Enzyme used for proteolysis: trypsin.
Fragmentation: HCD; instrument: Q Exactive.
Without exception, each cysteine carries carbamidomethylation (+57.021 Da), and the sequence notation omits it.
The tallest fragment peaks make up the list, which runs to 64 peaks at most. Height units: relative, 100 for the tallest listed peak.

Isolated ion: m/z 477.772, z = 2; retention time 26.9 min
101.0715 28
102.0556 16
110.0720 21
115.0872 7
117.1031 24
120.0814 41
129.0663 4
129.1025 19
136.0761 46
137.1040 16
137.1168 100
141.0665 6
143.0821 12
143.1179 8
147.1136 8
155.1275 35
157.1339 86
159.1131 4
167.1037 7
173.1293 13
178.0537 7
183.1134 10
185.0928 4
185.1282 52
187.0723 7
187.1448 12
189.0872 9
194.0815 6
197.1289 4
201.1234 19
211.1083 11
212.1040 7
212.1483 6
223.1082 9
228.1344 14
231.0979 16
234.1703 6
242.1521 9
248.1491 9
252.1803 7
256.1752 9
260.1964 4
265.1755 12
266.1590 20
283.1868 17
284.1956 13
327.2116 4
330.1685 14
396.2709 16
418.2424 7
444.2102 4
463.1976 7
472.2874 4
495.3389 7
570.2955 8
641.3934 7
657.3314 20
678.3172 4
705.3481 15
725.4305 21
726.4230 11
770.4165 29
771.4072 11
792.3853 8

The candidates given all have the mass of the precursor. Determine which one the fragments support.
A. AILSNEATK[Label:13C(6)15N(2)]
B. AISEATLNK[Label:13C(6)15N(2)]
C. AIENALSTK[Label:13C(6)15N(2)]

A

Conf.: very strong, 99%
What each peak is: y1 at 155.1275, y2 at 256.1752, y3 at 327.2116, y5 at 570.2955, y6 at 657.3314, y7 at 770.4165, b2 at 185.1282, y1-H2O at 137.1168, a2 at 157.1339, int LSNE at 444.2102, immonium E at 102.0556